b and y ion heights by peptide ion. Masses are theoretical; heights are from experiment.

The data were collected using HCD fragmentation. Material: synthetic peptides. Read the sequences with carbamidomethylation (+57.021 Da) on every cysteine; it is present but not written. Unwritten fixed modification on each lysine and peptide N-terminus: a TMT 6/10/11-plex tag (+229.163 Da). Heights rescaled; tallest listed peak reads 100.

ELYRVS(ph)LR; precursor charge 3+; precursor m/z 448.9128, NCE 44
```
175.119 / 84 [y1]
288.203 / 18 [y2]
359.213 / 100 [b1]
396.234 / 42 [b4^2]
445.768 / 6 [b5^2]
472.297 / 75 [b2]
635.360 / 20 [b3]
890.530 / 4 [b5]
```

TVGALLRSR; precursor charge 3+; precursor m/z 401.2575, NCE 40
```
175.119 / 36 [y1]
209.630 / 2 [y3^2]
262.151 / 26 [y2]
266.172 / 4 [y4^2]
322.714 / 3 [y5^2]
331.218 / 38 [b1]
386.743 / 14 [y7^2]
418.252 / 2 [y3]
430.286 / 22 [b2]
436.277 / 22 [y8^2]
470.811 / 2 [b7^2]
487.308 / 100 [b3]
531.336 / 11 [y4]
558.345 / 70 [b4]
644.420 / 4 [y5]
671.429 / 15 [b5]
715.457 / 10 [y6]
772.479 / 15 [y7]
784.513 / 2 [b6]
871.547 / 5 [y8]
```

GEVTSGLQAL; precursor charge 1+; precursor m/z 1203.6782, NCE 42
```
132.102 / 2 [y1]
287.192 / 22 [b1]
331.198 / 2 [y3]
416.234 / 100 [b2]
515.303 / 32 [b3]
616.350 / 22 [b4]
703.382 / 17 [b5]
760.404 / 22 [b6]
873.488 / 3 [b7]
1001.547 / 2 [b8]
```

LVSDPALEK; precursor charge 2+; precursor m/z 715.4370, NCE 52
```
343.254 / 100 [b1]
376.276 / 31 [y1]
442.323 / 26 [b2]
505.318 / 15 [y2]
529.355 / 11 [b3]
618.402 / 7 [y3]
644.382 / 30 [b4]
689.440 / 3 [y4]
741.434 / 2 [b5]
786.492 / 7 [y5]
```

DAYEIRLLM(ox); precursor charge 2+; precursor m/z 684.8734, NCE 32
```
166.053 / 13 [y1]
279.137 / 10 [y2]
345.197 / 29 [b1]
392.221 / 3 [y3]
416.234 / 11 [b2]
489.266 / 36 [b6^2]
545.808 / 21 [b7^2]
548.323 / 2 [y4]
579.298 / 15 [b3]
602.350 / 61 [b8^2]
661.407 / 31 [y5]
708.340 / 100 [b4]
790.449 / 2 [y6]
821.424 / 14 [b5]
953.512 / 8 [y7]
1024.550 / 17 [y8]
```

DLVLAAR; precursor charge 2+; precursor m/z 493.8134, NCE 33
```
175.119 / 100 [y1]
246.156 / 5 [y2]
317.193 / 6 [y3]
345.197 / 31 [b1]
430.277 / 13 [y4]
458.281 / 18 [b2]
529.346 / 11 [y5]
557.350 / 35 [b3]
642.430 / 21 [y6]
670.434 / 27 [b4]
741.471 / 26 [b5]
812.508 / 12 [b6]
```

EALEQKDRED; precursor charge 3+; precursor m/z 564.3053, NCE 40
```
134.045 / 11 [y1]
359.213 / 53 [b1]
419.188 / 100 [y3]
430.250 / 80 [b2]
510.270 / 25 [y6^2]
534.215 / 10 [y4]
543.334 / 67 [b3]
574.791 / 6 [y7^2]
579.350 / 30 [b6^2]
631.333 / 9 [y8^2]
636.864 / 100 [b7^2]
666.852 / 40 [y9^2]
672.377 / 55 [b4]
800.435 / 12 [b5]
1261.659 / 7 [y8]
```

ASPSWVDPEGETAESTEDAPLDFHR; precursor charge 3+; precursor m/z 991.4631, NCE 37
```
175.119 / 28 [y1]
301.207 / 16 [b1]
312.178 / 11 [y2]
388.239 / 36 [b2]
392.709 / 3 [y6^2]
459.246 / 57 [y3]
485.292 / 1 [b3]
572.324 / 39 [b4]
574.273 / 9 [y4]
687.357 / 5 [y5]
758.403 / 44 [b5]
784.410 / 33 [y6]
855.447 / 49 [y7]
857.472 / 43 [b6]
970.474 / 14 [y8]
972.499 / 100 [b7]
1069.552 / 1 [b8]
1099.517 / 8 [y9]
1198.594 / 5 [b9]
1200.564 / 10 [y10]
1255.616 / 3 [b10]
1287.596 / 12 [y11]
1384.658 / 3 [b11]
1399.635 / 4 [b24^2]
1416.639 / 6 [y12]
1487.676 / 4 [y13]
1588.724 / 2 [y14]
```

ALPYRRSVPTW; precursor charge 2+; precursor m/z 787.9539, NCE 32
```
301.207 / 100 [b1]
403.198 / 50 [y3]
414.291 / 100 [b2]
586.859 / 100 [b8^2]
685.909 / 50 [b10^2]
```

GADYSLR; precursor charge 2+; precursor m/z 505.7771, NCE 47
```
175.119 / 66 [y1]
287.192 / 10 [b1]
288.203 / 8 [y2]
358.229 / 11 [b2]
375.235 / 5 [y3]
473.256 / 100 [b3]
538.298 / 38 [y4]
636.319 / 24 [b4]
653.325 / 3 [y5]
723.351 / 12 [b5]
724.362 / 5 [y6]
```

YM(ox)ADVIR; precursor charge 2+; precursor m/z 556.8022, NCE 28
```
175.119 / 58 [y1]
288.203 / 3 [y2]
387.271 / 100 [y3]
393.234 / 9 [b1]
502.298 / 2 [y4]
540.269 / 2 [b2]
573.336 / 3 [y5]
611.306 / 1 [b3]
720.371 / 3 [y6]
726.333 / 43 [b4]
825.401 / 14 [b5]
938.485 / 12 [b6]
```

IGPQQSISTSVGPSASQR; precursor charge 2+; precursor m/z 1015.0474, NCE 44
```
175.119 / 74 [y1]
303.178 / 16 [y2]
343.254 / 100 [b1]
390.210 / 15 [y3]
400.276 / 71 [b2]
461.247 / 19 [y4]
497.328 / 6 [b3]
548.279 / 8 [y5]
625.387 / 44 [b4]
645.331 / 22 [y6]
702.353 / 42 [y7]
753.446 / 38 [b5]
801.421 / 18 [y8]
840.478 / 44 [b6]
888.453 / 24 [y9]
953.562 / 14 [b7]
989.501 / 17 [y10]
1040.594 / 11 [b8]
1076.533 / 33 [y11]
1141.641 / 5 [b9]
1189.617 / 13 [y12]
1228.673 / 7 [b10]
1276.649 / 19 [y13]
1404.708 / 8 [y14]
1629.819 / 3 [y16]
1686.841 / 11 [y17]
1854.976 / 3 [b17]
```

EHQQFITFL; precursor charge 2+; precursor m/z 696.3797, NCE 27
```
279.170 / 16 [y2]
376.698 / 37 [b4^2]
380.218 / 9 [y3]
450.232 / 100 [b5^2]
496.272 / 8 [b2]
506.774 / 52 [b6^2]
557.298 / 51 [b7^2]
624.330 / 8 [b3]
630.832 / 11 [b8^2]
752.389 / 9 [b4]
899.457 / 11 [b5]
1012.541 / 16 [b6]
1113.589 / 4 [b7]
```

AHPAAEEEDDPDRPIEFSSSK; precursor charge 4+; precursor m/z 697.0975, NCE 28
```
219.637 / 2 [b2^2]
232.158 / 1 [y2^2]
268.163 / 11 [b3^2]
275.674 / 3 [y3^2]
301.207 / 5 [b1]
303.682 / 65 [b4^2]
319.190 / 3 [y4^2]
339.200 / 44 [b5^2]
376.276 / 16 [y1]
392.724 / 4 [y5^2]
403.722 / 53 [b6^2]
438.266 / 85 [b2]
463.308 / 29 [y2]
468.243 / 54 [b7^2]
497.938 / 2 [y11^3]
532.764 / 32 [b8^2]
550.340 / 35 [y3]
554.923 / 4 [b13^3]
562.313 / 2 [y8^2]
587.274 / 2 [b14^3]
590.278 / 21 [b9^2]
606.356 / 12 [b4]
624.969 / 5 [b15^3]
637.372 / 27 [y4]
640.364 / 13 [y9^2]
647.791 / 47 [b10^2]
667.983 / 27 [b16^3]
677.393 / 9 [b5]
717.006 / 9 [b17^3]
746.404 / 100 [y11^2]
753.831 / 2 [b12^2]
775.027 / 1 [b19^3]
783.375 / 24 [y19^3]
784.440 / 11 [y5]
803.917 / 22 [y12^2]
806.436 / 7 [b6]
831.881 / 4 [b13^2]
861.431 / 28 [y13^2]
913.483 / 3 [y6]
925.952 / 28 [y14^2]
935.478 / 2 [b7]
936.950 / 5 [b15^2]
990.473 / 21 [y15^2]
1001.471 / 17 [b16^2]
1054.995 / 14 [y16^2]
1075.005 / 5 [b17^2]
1090.513 / 23 [y17^2]
1118.521 / 2 [b18^2]
1123.620 / 3 [y8]
1126.032 / 3 [y18^2]
1179.548 / 1 [b9]
1294.575 / 3 [b10]
```